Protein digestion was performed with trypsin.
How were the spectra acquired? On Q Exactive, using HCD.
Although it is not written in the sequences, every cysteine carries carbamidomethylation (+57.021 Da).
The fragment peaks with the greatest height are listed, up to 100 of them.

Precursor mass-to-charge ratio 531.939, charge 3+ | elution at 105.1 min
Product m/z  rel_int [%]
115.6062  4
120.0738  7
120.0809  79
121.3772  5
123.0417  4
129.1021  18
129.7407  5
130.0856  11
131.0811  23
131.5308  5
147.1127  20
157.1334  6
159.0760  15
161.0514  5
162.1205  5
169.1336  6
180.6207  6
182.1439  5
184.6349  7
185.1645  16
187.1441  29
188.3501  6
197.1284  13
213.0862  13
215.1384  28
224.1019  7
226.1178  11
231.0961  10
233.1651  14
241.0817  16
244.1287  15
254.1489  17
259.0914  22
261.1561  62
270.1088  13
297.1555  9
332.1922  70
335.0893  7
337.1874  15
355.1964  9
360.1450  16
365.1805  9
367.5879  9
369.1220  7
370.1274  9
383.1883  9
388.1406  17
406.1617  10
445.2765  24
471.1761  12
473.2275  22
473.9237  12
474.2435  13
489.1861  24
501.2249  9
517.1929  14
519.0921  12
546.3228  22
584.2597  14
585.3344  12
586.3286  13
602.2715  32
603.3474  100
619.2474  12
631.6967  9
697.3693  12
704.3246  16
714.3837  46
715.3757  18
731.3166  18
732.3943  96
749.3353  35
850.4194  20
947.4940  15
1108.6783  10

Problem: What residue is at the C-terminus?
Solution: Lysine, K.

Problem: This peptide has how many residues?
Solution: 14 residues in total.

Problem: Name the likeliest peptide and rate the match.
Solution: {"LTEEEFIEGTLANK": "99%"}

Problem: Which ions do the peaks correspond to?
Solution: 603.3474: y6+ | 732.3943: y7+ | 120.0809: immonium F | 332.1922: y3+ | 261.1561: y2+ | 714.3837: y7-H2O+ | 749.3353: b6+ | 602.2715: b5+ | 187.1441: a2+ | 215.1384: b2+ | 489.1861: int(TEEE) | 445.2765: y4+ | 131.0811: y2++ | 259.0914: int(EE) | 473.2275: b4+ | 546.3228: y5+ | 147.1127: y1+ | 731.3166: b6-H2O+ | 129.1021: y1-H2O+ | 241.0817: int(EE-H2O) | 159.0760: int(GT) | 244.1287: y2-NH3+ | 584.2597: b5-H2O+ | 197.1284: b2-H2O+ | 586.3286: y6-NH3+ | 213.0862: int(TE-H2O) | 585.3344: y6-H2O+ | 130.0856: y1-NH3+ | 406.1617: int(EEF) | 231.0961: int(TE)

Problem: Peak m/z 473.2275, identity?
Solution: m/z 473.2275 is b4+: the first 4 residues (LTEE), charge 1+.

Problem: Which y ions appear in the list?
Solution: y1, y2, y3, y4, y5, y6 and y7.